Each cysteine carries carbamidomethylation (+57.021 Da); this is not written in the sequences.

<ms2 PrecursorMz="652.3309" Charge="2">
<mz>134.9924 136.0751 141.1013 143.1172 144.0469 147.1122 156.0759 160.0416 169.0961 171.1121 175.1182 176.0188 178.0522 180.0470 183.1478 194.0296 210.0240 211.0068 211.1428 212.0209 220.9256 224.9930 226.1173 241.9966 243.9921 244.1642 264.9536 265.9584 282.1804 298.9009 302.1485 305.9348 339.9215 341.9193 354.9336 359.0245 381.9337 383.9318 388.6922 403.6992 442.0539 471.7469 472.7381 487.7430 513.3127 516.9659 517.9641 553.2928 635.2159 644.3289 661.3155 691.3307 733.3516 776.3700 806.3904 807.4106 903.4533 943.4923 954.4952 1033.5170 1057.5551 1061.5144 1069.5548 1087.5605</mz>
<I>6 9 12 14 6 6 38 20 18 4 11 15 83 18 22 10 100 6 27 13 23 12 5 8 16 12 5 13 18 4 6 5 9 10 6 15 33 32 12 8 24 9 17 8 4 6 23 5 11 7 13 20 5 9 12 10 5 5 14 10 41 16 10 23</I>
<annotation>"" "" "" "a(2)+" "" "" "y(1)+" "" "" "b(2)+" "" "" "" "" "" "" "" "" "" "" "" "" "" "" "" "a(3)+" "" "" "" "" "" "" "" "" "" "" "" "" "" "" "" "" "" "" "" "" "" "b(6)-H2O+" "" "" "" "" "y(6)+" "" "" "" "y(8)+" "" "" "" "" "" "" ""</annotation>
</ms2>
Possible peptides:
- GLTEGLHGFHVH	40%
- something else	60%

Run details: This one is from Homo sapiens. Sample details: material: eccrine sweat; clinical group: healthy. Protease used: trypsin. Source instrument: Q Exactive Plus. Processing: isotope clusters collapsed and converted to charge 1; other peaks left as measured.